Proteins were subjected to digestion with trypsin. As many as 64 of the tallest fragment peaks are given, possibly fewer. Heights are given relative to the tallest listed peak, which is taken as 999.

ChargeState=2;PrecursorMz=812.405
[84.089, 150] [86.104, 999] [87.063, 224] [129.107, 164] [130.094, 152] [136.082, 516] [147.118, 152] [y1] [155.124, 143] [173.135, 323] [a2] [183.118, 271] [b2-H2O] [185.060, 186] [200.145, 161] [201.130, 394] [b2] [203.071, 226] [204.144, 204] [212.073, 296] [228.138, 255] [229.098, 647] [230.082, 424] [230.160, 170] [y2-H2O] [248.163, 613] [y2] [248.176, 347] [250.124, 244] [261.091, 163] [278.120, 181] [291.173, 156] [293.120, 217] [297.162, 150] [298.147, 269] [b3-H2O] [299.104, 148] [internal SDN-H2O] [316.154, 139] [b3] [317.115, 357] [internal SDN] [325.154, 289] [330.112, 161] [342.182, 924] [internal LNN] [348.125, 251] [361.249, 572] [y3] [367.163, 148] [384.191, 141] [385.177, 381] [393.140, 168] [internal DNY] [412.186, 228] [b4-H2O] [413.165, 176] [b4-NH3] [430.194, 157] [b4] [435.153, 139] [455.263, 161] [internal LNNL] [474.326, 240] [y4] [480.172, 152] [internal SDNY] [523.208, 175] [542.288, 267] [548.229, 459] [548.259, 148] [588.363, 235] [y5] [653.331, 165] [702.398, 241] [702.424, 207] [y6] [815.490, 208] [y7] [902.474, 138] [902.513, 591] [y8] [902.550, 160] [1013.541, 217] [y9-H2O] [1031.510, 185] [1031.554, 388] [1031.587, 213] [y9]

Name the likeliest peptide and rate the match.
* LSDNYESLNNLLTK - 0.99